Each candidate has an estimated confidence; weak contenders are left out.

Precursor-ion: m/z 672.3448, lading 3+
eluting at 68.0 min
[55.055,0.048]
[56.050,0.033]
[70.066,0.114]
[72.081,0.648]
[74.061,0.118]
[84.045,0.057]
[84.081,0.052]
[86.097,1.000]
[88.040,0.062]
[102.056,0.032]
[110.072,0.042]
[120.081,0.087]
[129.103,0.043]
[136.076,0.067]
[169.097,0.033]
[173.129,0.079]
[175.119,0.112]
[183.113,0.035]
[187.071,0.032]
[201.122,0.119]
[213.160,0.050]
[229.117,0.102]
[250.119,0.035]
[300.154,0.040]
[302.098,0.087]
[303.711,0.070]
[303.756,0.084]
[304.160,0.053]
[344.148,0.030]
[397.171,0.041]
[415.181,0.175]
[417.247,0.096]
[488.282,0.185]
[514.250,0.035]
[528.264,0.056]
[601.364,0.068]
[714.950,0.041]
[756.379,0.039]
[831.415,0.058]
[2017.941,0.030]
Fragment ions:
y1	175.119
y2	304.160
y3	417.247
y4	488.282
y5	601.364
y7	831.415
b2	229.117
b4	415.181
b5	528.264
b7	756.379
b4-H2O	397.171
a2	201.122
internal GE	187.071
internal IV	213.160
internal GEI	300.154
internal DGE	302.098
Imm-V	72.081
Imm-T	74.061
Imm-E-H2O	84.045
Imm-L/I	86.097
Imm-D	88.040
Imm-E	102.056
Candidates:
1. IDGEIVELDTVDDLALER (near certain)
PTMs: none
Precursor mass error: +1.0 ppm
Matched intensity: 77%
Cleavages seen: 10 of 17
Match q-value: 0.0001
Protein's organism: Fructobacillus tropaeoli
Observed mass: 2014.013 Da
Order taken from the database: I1-D2, G3-E4, V6-E7, L8-V11

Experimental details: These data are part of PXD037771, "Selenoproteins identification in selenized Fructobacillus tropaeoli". Material from Fructobacillus tropaeoli was analysed. Cell-free extract separated by SEC (Superdex 200) with ICP-MS detection of Se; main peak collected, reduced (DTT), alkylated (iodoacetamide), trypsin digested on filter; nanoLC C18 90 min gradient, Q Exactive HF MS/MS. Cleaved with trypsin. Recorded with HCD fragmentation (instrument: Q Exactive HF).